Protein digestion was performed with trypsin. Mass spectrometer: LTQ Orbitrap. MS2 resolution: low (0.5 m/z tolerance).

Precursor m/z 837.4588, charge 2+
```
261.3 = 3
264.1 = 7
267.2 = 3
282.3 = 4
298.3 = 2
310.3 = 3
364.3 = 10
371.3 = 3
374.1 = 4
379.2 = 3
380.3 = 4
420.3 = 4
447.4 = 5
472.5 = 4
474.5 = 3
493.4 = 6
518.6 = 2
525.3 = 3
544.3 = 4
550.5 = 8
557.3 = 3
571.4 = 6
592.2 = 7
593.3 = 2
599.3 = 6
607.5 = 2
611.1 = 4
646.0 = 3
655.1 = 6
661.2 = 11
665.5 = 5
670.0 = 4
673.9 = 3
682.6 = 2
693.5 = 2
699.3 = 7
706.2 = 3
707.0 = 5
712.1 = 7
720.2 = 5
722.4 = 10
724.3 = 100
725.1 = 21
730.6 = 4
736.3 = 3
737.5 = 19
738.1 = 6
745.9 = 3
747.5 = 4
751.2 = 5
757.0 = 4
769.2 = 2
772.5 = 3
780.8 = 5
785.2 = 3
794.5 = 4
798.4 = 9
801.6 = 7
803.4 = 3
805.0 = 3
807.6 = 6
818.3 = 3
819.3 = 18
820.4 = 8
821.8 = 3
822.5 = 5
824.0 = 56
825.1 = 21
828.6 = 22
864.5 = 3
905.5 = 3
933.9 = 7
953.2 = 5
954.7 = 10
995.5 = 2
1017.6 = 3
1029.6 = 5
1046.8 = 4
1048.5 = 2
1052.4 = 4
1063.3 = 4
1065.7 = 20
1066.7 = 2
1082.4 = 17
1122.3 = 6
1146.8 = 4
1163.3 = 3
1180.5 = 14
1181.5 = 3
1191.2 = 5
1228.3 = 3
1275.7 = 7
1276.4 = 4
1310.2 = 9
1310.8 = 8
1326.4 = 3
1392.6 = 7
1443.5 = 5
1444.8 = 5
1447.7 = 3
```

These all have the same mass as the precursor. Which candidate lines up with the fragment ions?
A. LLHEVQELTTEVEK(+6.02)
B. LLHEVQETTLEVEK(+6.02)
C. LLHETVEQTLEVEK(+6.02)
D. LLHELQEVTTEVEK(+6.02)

A. Matched b and y ions per candidate: 17 for A, 14 for B, 11 for C and 12 for D.

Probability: 0.99
Explained peaks: y12++ (724.3); parent-H2O++ (828.6); y9 (1082.4); b3 (364.3); y8 (954.7); y11 (1310.8); y2-H2O (264.1); b5 (592.2); b12 (1392.6); b6 (720.2); y12 (1447.7)